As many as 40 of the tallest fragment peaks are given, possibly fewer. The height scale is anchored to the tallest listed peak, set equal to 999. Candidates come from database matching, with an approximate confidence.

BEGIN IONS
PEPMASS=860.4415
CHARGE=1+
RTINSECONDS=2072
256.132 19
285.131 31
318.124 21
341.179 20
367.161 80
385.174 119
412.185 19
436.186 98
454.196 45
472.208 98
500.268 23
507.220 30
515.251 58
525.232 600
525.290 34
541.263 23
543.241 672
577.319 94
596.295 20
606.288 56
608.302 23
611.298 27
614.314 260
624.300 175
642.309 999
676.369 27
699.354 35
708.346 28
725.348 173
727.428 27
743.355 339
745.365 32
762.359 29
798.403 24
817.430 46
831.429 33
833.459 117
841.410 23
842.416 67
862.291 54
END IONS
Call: DPATSAVTV
Estimated probability: 0.98
Modifications: none
Elemental formula: C36H61N9O15
Theoretical neutral mass: 859.4287 Da
Precursor error: +6.4 ppm
Backbone bonds with an ion: 6 of 8
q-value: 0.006
Source protein: Kelch repeat and BTB domain-containing protein 4 (KBTBD4, Q9NVX7)
Residues: 510-518
Organism: Homo sapiens
Observed mass: 859.434 Da
Annotated peaks:
642.309 b7
543.241 b6
525.232 b6-H2O
743.355 b8
614.314 a7
624.300 b7-H2O
725.348 b8-H2O
385.174 b4
472.208 b5
577.319 y6
367.161 b4-H2O
515.251 a6
454.196 b5-H2O
256.132 a3

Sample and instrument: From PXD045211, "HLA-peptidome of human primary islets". organism=Homo sapiens. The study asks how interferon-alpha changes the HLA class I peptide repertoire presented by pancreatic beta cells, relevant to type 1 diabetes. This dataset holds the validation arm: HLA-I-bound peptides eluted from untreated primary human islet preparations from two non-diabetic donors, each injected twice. Sample details: material: pancreatic islets; clinical group: non-diabetic donor; treatment: none (untreated); extract: HLA class I-bound peptides (W6/32 immunoprecipitation). Take into account that no protease digestion was applied to these peptides. The peptides were measured on timsTOF SCP.